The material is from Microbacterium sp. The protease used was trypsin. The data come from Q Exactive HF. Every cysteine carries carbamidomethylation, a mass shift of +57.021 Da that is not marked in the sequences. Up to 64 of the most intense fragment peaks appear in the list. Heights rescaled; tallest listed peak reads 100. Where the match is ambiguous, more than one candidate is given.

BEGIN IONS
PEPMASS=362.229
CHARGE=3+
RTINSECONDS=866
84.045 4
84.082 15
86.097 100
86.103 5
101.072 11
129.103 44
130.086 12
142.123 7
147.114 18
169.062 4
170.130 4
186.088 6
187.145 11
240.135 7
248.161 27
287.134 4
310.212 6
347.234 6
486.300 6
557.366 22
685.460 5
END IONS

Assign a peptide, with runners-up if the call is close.
ITGQKPIVTK
Estimated confidence: 0.99

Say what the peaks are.
* 84.045 = Q-NH3 immonium
* 84.082 = K-NH3 immonium
* 86.097 = L/I immonium
* 101.072 = Q immonium
* 129.103 = y1-H2O
* 130.086 = y1-NH3
* 147.114 = y1
* 186.088 = int. GQ
* 187.145 = a2
* 248.161 = y2
* 287.134 = int. TGQ
* 310.212 = int. PIV
* 347.234 = y3
* 486.300 = y9²⁺
* 557.366 = y5
* 685.460 = y6